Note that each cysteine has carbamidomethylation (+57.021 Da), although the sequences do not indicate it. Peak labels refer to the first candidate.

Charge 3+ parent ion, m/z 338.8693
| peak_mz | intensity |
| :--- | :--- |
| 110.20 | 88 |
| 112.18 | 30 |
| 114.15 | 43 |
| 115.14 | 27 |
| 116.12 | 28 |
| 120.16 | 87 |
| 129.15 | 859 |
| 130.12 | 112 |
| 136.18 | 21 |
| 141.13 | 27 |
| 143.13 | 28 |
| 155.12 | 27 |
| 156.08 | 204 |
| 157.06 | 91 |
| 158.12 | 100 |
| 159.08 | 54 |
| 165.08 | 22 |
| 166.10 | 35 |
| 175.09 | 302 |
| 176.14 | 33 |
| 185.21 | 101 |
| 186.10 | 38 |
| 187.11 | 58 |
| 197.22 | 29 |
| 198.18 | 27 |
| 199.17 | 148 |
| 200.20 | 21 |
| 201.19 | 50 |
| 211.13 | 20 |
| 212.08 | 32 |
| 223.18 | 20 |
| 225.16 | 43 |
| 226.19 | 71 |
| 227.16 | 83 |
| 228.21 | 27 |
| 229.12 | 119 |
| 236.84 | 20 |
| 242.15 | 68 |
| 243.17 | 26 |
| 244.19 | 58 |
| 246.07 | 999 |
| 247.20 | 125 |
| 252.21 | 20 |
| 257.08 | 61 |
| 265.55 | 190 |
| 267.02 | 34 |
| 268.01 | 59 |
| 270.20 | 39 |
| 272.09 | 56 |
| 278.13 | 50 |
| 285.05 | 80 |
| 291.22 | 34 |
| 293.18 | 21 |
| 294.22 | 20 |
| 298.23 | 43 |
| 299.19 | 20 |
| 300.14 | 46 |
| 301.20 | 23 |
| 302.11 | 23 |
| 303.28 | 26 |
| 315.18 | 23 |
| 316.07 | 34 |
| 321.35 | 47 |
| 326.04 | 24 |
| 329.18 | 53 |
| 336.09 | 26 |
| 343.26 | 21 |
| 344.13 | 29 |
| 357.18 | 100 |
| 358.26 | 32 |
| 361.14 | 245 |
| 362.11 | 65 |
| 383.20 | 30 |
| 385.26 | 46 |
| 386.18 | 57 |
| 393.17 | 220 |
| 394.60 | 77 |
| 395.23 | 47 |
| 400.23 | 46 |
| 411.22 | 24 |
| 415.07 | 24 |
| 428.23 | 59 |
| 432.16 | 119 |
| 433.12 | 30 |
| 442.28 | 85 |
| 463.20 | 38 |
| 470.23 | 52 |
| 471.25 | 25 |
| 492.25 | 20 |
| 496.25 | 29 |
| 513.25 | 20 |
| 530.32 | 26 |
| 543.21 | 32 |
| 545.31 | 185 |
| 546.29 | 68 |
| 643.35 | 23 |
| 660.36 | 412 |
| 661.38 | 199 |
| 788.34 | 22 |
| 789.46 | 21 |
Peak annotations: y1+ = 175.09, y2+ = 246.07, y3+ = 361.14, y4+ = 432.16, y5+ = 545.31, y6+ = 660.36, y7+ = 788.34, b2+ = 227.16, b4+ = 470.23, y1-NH3+ = 158.12, y2-NH3+ = 229.12, a2+ = 199.17, y8-H2O++ or a4+ = 442.28, y3+ M+1 = 362.11, y4+ M+1 = 433.12, y5+ M+1 = 546.29, y6+ M+1 = 661.38
Assignment: ILKDLADAR (secure, 99%)
Formula: C44H79N13O14
Precursor mass error: -0.9 ppm
Share of listed intensity explained: 41%
Organism: Methylorubrum extorquens
Measured neutral mass: 1013.586 Da

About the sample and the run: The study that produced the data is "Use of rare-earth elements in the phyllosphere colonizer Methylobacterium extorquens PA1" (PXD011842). Species of origin: Methylorubrum extorquens PA1. Recorded for this sample: strain: PA1; material: bacterial cells; setting: in planta (Arabidopsis thaliana phyllosphere). Proteolysis: trypsin. For these measurements the instrument was Orbitrap Fusion and fragmentation was done by HCD. Expect fragment mass errors of up to 0.5 m/z.